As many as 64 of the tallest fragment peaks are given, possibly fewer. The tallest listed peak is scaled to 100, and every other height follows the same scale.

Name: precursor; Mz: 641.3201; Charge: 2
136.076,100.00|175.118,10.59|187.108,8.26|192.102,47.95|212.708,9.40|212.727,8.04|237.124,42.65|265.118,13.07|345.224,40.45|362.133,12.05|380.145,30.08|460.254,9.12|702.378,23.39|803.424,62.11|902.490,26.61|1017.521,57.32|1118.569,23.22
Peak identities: Y immonium (136.076), y7 (803.424), y9 (1017.521), a2 (237.124), y3 (345.224), b3 (380.145), y8 (902.490), y6 (702.378), y10 (1118.569), b2 (265.118), b3-H2O (362.133), y1 (175.118), y4 (460.254)
Candidates:
#1 YTDVTELDGLR	99%
Molecular formula: C55H88N14O21; Calculated monoisotopic mass: 1280.6248 Da; Mass error: +0.6 ppm; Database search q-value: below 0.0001; Protein: ATP phosphoribosyltransferase (hisG, A0AAJ5VED9); Protein positions: 102-112; Residues the ladder does not order: E6-L7, G9-L10

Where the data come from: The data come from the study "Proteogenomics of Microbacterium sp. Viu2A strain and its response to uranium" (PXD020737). Material from Microbacterium sp. was analysed. Experimental condition: strain: Viu2A. The protein sample was treated with trypsin for digestion. The mass spectrometer used for acquisition was Q Exactive HF.